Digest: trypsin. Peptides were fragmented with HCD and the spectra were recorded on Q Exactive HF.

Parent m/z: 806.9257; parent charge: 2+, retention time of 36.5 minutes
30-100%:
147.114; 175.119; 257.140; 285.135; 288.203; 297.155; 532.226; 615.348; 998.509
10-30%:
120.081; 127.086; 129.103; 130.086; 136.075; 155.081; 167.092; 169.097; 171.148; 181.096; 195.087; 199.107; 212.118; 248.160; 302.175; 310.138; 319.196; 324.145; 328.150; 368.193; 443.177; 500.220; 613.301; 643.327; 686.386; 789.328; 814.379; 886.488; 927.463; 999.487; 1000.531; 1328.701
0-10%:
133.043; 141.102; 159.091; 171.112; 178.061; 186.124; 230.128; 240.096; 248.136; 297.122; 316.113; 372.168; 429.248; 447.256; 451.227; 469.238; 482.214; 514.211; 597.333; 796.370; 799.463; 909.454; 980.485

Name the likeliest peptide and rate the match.
#1 HFSQINSLAPAQATK: confident

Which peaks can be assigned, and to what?
120.081 immonium F, 129.103 y1-H2O, 130.086 y1-NH3, 141.102 internal-AP-CO, 147.114 y1, 169.097 internal-AP, 248.160 y2, 257.140 a2, 285.135 b2, 297.155 internal-PAQ, 302.175 y3-NH3, 319.196 y3, 368.193 internal-APAQ, 372.168 b3, 429.248 y4-H2O, 447.256 y4, 469.238 internal-PAQAT, 482.214 b4-H2O, 500.220 b4, 597.333 y6-H2O, 613.301 b5, 615.348 y6, 686.386 y7, 796.370 b7-H2O, 799.463 y8, 814.379 b7, 886.488 y9, 909.454 b8-H2O, 927.463 b8, 980.485 b9-H2O, 998.509 b9, 1000.531 y10, 1328.701 y13

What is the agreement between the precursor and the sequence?
We calculate m/z 806.9257, so the error is 0.0 ppm.

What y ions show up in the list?
y1, y2, y3, y4, y6, y7, y8, y9, y10 and y13.

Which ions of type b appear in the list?
b2, b3, b4, b5, b7, b8 and b9.

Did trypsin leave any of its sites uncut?
Missed sites: 0.